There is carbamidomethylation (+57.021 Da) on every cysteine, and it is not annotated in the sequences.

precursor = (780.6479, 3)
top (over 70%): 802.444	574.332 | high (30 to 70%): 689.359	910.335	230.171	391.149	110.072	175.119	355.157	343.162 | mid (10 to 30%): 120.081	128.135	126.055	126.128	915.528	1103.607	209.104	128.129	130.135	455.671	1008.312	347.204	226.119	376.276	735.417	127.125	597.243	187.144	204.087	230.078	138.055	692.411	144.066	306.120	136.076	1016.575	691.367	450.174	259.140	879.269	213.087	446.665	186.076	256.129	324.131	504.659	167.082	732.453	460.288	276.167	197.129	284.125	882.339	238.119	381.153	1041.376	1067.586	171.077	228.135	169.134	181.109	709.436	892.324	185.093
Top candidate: HADGS[Phospho]FS[Phospho]DEMSTILDNLATR (almost certain)
Monoisotopic mass: 2338.9178 Da
Share of listed intensity explained: 49%
Backbone bonds with an ion: 13 of 19
Measured neutral mass: 2338.922 Da
Order not fixed by the main ion series: H1-A2, S5-M10
Labelled peaks:
y_7 802.444
y_5 574.332
y_6 689.359
immonium H 110.072
y_1 175.119
internal LDN 343.162
immonium F 120.081
y_8 915.528
y_10 1103.607
b_2 209.104
b_9-H3PO4 1008.312
y_3 347.204
b_6-H3PO4 597.243
internal DN 230.078
b_3-H2O 306.120
y_9 1016.575
b_5-H3PO4 450.174
y_2-NH3 259.140
b_8-H3PO4 879.269
b_3 324.131
b_9-H3PO4(2+) 504.659
y_4 460.288
y_2 276.167
b_4 381.153
internal NL 228.135
a_2 181.109

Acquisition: Sample source (organism): Mus musculus. Recorded for this sample: strain: C57BL/6J; material: pancreatic islets.